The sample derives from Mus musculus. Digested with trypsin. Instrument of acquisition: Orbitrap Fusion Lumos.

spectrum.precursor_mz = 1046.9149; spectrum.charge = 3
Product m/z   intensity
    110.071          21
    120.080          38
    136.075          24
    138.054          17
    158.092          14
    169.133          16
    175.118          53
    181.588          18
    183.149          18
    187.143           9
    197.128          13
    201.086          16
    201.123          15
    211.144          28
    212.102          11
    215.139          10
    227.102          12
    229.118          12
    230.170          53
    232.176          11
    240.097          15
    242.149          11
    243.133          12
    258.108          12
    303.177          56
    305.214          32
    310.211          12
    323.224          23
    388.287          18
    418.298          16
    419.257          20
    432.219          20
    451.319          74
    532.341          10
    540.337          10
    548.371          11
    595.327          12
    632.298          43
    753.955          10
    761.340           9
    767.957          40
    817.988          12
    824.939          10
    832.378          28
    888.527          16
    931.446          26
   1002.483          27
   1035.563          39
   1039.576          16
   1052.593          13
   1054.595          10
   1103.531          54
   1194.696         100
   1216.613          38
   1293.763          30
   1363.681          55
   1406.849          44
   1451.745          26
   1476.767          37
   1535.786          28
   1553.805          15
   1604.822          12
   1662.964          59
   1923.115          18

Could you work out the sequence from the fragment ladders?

For precursor m/z 1046.9149 and charge 3+: neutral mass 3137.723 Da.

The y-ion series, read from the C-terminus, with a start of 19.018 (water plus a proton):
y1 175.118: +156.100 = R
y2 303.177: +128.059 = Q
y3 432.219: +129.042 = E
y5 632.298: +200.079 = a gap (could be A + E, in either order)
y6 761.340: +129.042 = E
y7 832.378: +71.038 = A
y8 931.446: +99.068 = V
y9 1002.483: +71.037 = A
y10 1103.531: +101.048 = T
y11 1216.613: +113.082 = L/I
y12 1363.681: +147.068 = F
y13 1476.767: +113.086 = L/I
y14 1604.822: +128.055 = Q
Delta (MH+ - last y): 1533.91 = a gap (residues unknown)

Starting from a proton (1.007), the b series reads from the N-terminus:
b1 419.257: +418.250 = N with the terminal +304.21
b2 532.341: +113.084 = L/I
b? 1194.696: +662.355 = a gap (residues unknown)
b? 1293.763: +99.067 = V
b? 1406.849: +113.086 = L/I
b? 1662.964: +256.115 = a gap consistent with Q + Q
b? 1923.115: +260.151 = a gap (could be F + L/I, in either order)

b 1406.849 plus y 1604.822 differs from the neutral mass plus two protons by 128.07 = Q

So far the sequence reads [TMTpro]-NL[gap 662.355]VLQQLFLTAVAE[gap 200.079]EQR, with masses in place of the unread parts. Any L could be I.

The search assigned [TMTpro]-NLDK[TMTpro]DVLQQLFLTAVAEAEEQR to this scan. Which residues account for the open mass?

The gap of 662.355 is DK[TMTpro]D, calculated 662.356.
The gap of 200.079 is AE, calculated 200.080.
Its calculated mass is 3137.722 Da, and the precursor gives 3137.723.

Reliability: 0.99
Peak labels: 120.080 [immonium F]; 158.092 [y1-NH3]; 175.118 [y1]; 187.143 [int LT-CO]; 197.128 [int LT-H2O]; 201.086 [int AE]; 201.123 [int LD-CO]; 215.139 [int LT]; 229.118 [int LD]; 240.097 [int EQ-H2O]; 242.149 [int LQ]; 258.108 [int EQ]; 303.177 [y2]; 305.214 [whole tag]; 419.257 [b1]; 432.219 [y3]; 532.341 [b2]; 540.337 [b4(2+)]; 632.298 [y5]; 761.340 [y6]; 767.957 [b8(2+)]; 832.378 [y7]; 888.527 [b10(2+)]; 931.446 [y8]; 1002.483 [y9]; 1103.531 [y10]; 1194.696 [b5]; 1216.613 [y11]; 1293.763 [b6]; 1363.681 [y12]; 1406.849 [b7]; 1476.767 [y13]; 1604.822 [y14]; 1662.964 [b9]; 1923.115 [b11]